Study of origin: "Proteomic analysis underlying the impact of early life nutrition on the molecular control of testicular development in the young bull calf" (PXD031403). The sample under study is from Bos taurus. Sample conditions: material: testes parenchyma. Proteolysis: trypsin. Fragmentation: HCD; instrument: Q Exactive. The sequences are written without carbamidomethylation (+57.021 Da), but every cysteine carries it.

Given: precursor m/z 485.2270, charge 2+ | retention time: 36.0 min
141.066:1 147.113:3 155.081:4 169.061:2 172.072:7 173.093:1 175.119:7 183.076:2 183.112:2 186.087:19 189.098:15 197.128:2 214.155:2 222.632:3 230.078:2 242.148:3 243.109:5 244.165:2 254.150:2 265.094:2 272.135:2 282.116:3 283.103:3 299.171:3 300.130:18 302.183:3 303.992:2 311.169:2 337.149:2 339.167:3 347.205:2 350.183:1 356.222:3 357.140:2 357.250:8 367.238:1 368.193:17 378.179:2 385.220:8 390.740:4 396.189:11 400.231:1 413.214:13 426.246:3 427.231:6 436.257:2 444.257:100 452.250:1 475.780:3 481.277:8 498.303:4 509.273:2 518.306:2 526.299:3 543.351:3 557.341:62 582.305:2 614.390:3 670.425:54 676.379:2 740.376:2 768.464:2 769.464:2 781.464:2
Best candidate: NDGTFLM[Oxidation]R
Estimated probability: 90%
Calculated mass: 968.4386 Da
Intensity explained: 4%
Cleavages seen: 3 of 7
Precursor neutral mass: 968.439 Da
Peak assignments:
141.066 1 ?
147.113 3 ?
155.081 4 ?
169.061 2 ?
172.072 7 ?
173.093 1 ?
175.119 7 y1
183.076 2 ?
183.112 2 ?
186.087 19 ?
189.098 15 ?
197.128 2 ?
214.155 2 ?
222.632 3 ?
230.078 2 b2
242.148 3 ?
243.109 5 ?
244.165 2 ?
254.150 2 ?
265.094 2 ?
272.135 2 ?
282.116 3 ?
283.103 3 ?
299.171 3 ?
300.130 18 ?
302.183 3 ?
303.992 2 ?
311.169 2 ?
337.149 2 ?
339.167 3 ?
347.205 2 ?
350.183 1 ?
356.222 3 ?
357.140 2 ?
357.250 8 ?
367.238 1 ?
368.193 17 ?
378.179 2 ?
385.220 8 ?
390.740 4 ?
396.189 11 ?
400.231 1 ?
413.214 13 ?
426.246 3 ?
427.231 6 ?
436.257 2 ?
444.257 100 ?
452.250 1 ?
475.780 3 ?
481.277 8 ?
498.303 4 ?
509.273 2 ?
518.306 2 y4-CH4SO
526.299 3 ?
543.351 3 ?
557.341 62 ?
582.305 2 y4
614.390 3 ?
670.425 54 ?
676.379 2 y6-CH4SO
740.376 2 y6
768.464 2 ?
769.464 2 ?
781.464 2 ?
Further peaks fit a co-eluting peptide: GGGQIIPTAR, charge 2, m/z 485.28; its peaks: 172.072 -> b3 | 300.130 -> b4 | 347.205 -> y3 | 413.214 -> b5 | 444.257 -> y4 | 526.299 -> b6 | 557.341 -> y5 | 670.425 -> y6